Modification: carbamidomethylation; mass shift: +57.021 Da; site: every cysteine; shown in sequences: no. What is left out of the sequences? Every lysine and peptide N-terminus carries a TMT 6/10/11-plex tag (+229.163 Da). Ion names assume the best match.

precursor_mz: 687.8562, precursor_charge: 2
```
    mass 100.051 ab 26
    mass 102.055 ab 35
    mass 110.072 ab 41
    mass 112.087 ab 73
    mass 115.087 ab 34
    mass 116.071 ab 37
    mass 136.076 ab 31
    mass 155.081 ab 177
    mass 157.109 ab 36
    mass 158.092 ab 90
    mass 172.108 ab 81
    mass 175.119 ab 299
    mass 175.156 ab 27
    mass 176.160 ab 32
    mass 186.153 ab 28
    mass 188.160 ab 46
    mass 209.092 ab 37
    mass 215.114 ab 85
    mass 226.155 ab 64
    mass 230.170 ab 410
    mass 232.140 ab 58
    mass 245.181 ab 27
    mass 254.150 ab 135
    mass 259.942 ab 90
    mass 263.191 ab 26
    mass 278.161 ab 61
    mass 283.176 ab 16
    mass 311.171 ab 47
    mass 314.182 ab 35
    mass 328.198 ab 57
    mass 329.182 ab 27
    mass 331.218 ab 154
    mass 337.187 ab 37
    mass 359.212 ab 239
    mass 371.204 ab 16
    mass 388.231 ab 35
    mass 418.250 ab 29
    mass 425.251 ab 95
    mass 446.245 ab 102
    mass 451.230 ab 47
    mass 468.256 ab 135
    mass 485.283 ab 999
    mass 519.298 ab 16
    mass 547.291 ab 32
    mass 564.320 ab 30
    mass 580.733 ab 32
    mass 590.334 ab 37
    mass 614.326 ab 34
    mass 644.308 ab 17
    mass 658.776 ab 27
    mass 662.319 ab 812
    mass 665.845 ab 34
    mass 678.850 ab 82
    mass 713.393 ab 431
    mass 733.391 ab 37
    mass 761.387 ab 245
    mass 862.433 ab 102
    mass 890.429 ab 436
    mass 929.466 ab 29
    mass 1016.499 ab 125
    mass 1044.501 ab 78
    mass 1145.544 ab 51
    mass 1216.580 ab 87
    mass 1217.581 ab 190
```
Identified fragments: {"175.119": "y1", "232.140": "y2", "388.231": "y4", "485.283": "y5", "614.326": "y6", "713.393": "y7", "929.466": "y9", "1016.499": "y10", "359.212": "b1", "446.245": "b2", "547.291": "b3", "662.319": "b4", "761.387": "b5", "890.429": "b6", "1044.501": "b8", "157.109": "y1-H2O", "158.092": "y1-NH3", "215.114": "y2-NH3", "314.182": "y3-NH3", "371.204": "y4-NH3", "468.256": "y5-NH3", "644.308": "b4-H2O", "331.218": "a1", "418.250": "a2", "519.298": "a3", "733.391": "a5", "862.433": "a6", "678.850": "precursor-H2O^2+", "155.081": "int. PG", "254.150": "int. PGV", "311.171": "int. PGVG", "102.055": "imm. E", "112.087": "imm. R-NH3", "230.170": "intact tag"}
Candidate peptides:
- ESTDVEPGVGR (prob. 99%)
Modifications: only the fixed ones; Formula: C54[13C]4H96N15[15N]O22; Explained intensity: 80%; Bond coverage: 10 of 10; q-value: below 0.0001; Order not fixed by the main ion series: none

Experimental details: Organism of origin: Mus musculus. Experimental condition: material: CD4+ T cell blasts; extract: streptavidin affinity purification; mixed: p110δ-AviTag vs control pull-down, unstimulated vs TCR-stimulated. Proteins were cut into peptides with trypsin. Spectra from Q Exactive Plus, fragmentation method HCD.